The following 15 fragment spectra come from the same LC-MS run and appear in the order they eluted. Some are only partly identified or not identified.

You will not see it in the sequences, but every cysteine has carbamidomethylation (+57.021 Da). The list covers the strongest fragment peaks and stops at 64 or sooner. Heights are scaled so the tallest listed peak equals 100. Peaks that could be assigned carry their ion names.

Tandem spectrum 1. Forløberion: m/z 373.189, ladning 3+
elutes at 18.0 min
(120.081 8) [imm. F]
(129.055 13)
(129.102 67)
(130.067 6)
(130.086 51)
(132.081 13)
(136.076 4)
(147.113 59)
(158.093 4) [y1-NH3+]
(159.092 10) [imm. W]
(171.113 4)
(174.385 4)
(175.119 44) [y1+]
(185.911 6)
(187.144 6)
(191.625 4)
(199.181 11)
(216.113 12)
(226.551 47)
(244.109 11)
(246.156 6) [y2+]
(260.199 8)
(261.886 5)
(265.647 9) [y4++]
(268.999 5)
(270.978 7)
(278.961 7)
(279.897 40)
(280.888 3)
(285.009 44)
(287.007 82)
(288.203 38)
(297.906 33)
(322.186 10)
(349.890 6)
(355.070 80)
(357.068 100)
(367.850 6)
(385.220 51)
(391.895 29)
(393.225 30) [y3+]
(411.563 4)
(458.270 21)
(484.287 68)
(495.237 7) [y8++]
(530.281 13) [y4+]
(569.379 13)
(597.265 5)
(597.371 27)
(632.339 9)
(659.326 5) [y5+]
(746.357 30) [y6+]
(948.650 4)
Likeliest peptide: KGWSEHFAR (high, 90%)

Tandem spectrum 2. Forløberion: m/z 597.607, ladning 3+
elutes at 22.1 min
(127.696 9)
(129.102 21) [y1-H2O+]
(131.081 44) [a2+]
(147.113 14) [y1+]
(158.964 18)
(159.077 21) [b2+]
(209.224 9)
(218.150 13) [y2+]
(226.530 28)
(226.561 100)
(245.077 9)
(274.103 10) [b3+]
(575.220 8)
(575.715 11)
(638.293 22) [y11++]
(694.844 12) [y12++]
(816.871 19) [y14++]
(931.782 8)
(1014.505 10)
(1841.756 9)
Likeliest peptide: SADELEAEDREAQEAK (high, 90%)

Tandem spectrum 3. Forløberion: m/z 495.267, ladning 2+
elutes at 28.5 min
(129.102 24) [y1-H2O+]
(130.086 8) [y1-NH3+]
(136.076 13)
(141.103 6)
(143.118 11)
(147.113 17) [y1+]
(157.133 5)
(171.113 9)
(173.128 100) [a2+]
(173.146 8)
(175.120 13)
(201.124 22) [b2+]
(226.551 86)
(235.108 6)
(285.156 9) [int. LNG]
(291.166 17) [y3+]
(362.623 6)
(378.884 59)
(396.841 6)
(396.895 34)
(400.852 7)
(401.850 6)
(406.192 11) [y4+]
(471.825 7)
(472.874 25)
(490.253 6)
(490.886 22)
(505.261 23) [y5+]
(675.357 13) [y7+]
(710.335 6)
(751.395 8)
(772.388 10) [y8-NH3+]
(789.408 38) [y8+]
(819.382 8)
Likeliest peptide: SLNGIVDGSK (very high, 99%)

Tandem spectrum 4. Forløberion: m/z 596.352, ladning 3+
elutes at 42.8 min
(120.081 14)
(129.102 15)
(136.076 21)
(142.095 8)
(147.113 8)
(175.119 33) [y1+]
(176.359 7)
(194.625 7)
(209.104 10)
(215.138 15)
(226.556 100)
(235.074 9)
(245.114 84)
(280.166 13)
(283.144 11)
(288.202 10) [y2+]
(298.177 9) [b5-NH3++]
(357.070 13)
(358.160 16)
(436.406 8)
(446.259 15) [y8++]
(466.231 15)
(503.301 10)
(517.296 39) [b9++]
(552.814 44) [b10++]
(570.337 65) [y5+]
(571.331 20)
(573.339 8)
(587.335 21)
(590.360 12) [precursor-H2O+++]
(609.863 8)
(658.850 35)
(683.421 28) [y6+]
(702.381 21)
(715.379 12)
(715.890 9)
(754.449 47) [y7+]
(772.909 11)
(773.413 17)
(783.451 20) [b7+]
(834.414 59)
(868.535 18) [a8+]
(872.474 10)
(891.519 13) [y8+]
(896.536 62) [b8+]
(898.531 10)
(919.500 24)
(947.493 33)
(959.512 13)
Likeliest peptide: RTQIINGLHALPGQIR (high, 90%)

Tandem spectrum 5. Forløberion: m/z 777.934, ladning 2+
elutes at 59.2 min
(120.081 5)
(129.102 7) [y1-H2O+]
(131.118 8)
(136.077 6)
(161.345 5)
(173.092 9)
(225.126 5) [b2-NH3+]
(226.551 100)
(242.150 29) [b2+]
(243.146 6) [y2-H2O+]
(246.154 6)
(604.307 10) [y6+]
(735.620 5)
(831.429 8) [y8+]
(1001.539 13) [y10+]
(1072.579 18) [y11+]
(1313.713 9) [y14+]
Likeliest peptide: LQAGLAGLNLGQSANK (moderate, 75%); or LQAGLAGLNIGQSANK (very low, 15%)

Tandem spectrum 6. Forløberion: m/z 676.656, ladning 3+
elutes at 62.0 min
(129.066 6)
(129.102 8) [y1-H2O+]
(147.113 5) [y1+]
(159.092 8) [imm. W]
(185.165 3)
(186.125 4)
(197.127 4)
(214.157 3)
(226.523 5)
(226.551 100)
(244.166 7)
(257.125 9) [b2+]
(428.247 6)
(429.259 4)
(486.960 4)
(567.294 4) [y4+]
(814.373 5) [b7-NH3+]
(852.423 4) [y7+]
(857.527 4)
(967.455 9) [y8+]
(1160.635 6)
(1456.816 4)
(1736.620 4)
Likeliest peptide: QQGKPYEMVDGDIAYWK (high, 90%)

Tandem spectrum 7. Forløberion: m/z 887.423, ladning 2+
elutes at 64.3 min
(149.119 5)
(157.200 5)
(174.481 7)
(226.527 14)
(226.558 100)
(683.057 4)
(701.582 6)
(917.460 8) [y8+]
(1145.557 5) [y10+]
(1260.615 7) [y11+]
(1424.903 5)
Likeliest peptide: GVIDEDDLNLETDPTK (low, 60%)

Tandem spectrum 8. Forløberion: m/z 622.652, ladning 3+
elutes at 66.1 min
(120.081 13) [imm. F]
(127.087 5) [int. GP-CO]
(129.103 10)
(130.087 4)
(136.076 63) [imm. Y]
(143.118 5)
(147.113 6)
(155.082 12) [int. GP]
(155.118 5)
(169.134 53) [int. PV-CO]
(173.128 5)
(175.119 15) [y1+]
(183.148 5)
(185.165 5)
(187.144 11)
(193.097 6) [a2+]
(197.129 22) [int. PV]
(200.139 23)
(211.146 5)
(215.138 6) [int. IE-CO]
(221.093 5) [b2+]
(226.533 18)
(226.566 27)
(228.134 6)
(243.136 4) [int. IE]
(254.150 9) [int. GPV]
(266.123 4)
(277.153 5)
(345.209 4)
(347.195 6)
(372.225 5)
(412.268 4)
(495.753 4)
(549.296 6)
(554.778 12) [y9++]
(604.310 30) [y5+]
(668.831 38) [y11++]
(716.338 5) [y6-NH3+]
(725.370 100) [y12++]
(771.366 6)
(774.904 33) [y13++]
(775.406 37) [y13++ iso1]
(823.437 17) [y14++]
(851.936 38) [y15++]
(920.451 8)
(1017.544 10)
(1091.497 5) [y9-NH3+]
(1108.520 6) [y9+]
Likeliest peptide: YGPVIEVFEVEGSRER (very high, 99%)

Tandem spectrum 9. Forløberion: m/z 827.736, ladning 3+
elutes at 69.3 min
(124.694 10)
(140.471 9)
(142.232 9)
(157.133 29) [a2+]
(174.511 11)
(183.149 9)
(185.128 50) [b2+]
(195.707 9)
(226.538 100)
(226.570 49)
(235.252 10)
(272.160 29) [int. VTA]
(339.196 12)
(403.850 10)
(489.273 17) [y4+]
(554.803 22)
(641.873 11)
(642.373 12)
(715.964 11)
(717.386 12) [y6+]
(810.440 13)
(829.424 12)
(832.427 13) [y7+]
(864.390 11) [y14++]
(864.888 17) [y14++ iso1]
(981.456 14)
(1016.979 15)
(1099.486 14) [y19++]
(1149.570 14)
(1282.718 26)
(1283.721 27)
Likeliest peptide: ALVTANAIM[Oxidation]NEFDKDDLDSVQR (high, 90%)

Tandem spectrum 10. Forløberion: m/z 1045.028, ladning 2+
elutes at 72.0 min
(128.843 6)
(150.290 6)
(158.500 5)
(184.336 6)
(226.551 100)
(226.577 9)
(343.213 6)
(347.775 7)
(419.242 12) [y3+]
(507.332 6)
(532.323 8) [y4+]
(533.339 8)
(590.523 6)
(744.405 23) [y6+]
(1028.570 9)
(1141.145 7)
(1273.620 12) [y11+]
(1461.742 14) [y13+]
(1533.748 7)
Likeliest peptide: IAEAATASTGETLEPDIPFR (high, 90%)

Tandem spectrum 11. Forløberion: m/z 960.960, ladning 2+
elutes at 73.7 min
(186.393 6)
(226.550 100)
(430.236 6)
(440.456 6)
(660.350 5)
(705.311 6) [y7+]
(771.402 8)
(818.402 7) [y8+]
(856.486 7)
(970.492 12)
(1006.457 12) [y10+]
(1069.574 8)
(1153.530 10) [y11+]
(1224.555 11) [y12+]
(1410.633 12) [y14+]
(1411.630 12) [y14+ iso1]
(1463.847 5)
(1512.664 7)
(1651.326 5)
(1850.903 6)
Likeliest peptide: ALGPATGEAFGMLESGGEAR (high, 90%)

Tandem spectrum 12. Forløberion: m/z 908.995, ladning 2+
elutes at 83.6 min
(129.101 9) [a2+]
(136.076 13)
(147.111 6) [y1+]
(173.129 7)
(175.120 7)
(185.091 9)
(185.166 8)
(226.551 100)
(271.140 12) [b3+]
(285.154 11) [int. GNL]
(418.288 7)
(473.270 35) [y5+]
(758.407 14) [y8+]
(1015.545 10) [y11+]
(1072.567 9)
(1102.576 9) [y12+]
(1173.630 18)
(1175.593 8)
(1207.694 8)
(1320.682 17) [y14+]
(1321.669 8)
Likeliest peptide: VGNLLFASGSLGIDPATGK (high, 90%)

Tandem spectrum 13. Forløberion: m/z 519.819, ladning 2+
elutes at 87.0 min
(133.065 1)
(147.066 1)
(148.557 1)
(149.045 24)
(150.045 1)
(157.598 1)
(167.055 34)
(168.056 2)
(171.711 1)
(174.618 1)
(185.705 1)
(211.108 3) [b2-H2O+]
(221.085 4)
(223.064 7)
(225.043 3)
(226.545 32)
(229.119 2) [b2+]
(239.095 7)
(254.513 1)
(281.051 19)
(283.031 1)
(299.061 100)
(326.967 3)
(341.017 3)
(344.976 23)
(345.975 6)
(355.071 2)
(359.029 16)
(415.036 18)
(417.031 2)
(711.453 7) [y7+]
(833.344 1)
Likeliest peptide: [Acetyl]-SVVPAALALR (low, 60%)

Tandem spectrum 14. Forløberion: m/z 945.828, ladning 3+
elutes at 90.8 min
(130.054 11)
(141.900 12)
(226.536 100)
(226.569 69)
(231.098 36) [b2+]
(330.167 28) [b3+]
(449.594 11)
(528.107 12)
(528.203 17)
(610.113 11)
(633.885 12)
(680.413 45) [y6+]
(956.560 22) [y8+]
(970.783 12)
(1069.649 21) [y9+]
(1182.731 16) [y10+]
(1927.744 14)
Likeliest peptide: TEVVNNNLNPEWDQIIYIPVHSLK (high, 90%)

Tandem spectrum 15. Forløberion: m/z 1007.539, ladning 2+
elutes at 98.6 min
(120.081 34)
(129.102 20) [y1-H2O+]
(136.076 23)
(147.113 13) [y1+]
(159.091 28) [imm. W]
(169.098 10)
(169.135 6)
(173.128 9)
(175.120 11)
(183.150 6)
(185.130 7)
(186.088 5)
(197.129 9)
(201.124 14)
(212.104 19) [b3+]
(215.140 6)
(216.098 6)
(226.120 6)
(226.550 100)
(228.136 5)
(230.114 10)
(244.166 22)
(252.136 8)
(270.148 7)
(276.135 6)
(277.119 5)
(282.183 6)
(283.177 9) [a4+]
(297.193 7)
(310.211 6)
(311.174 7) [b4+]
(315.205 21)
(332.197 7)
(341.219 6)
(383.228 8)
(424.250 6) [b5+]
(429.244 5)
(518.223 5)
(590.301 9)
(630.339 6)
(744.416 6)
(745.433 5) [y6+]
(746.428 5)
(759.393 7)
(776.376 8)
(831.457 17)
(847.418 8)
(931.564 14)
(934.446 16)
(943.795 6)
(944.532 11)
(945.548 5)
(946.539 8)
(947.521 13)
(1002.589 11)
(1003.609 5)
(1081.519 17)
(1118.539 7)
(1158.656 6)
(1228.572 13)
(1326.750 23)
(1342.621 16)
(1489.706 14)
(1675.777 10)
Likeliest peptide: GGPVLMSAASGLDIALWDIK (high, 90%)

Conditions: Sample from Fomitopsis pinicola. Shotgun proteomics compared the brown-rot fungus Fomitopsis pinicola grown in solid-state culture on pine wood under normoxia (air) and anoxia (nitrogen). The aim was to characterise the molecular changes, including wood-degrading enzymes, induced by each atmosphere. Protease used: trypsin. Spectrometer: Orbitrap Exploris 480.